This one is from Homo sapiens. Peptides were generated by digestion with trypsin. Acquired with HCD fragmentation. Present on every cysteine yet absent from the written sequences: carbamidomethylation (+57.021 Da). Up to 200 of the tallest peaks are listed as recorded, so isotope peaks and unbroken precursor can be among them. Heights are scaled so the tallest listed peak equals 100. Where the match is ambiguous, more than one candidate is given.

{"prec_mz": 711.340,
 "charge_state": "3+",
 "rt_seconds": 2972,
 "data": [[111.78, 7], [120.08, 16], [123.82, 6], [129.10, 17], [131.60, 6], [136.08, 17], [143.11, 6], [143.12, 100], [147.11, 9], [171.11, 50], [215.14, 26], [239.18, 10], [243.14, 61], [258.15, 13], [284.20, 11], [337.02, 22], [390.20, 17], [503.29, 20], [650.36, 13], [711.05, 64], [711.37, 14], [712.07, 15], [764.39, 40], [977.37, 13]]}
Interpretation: GILEEYEKENYNFLNQ[+0.9840]K, uncertain; alternatively GILEEYEKENYNFLN[+0.9840]QK, uncertain
Organism: Homo sapiens; Precursor neutral mass: 2130.998 Da
Assigned peaks for the leading candidate: 120.08 = imm(F) | 129.10 = y1-H2O | 136.08 = imm(Y) | 143.12 = a2 | 147.11 = y1 | 171.11 = b2 | 215.14 = internal LE-CO | 243.14 = internal LE | 258.15 = y2-H2O | 284.20 = b3 | 390.20 = y3 | 503.29 = y4 | 650.36 = y5 | 764.39 = y6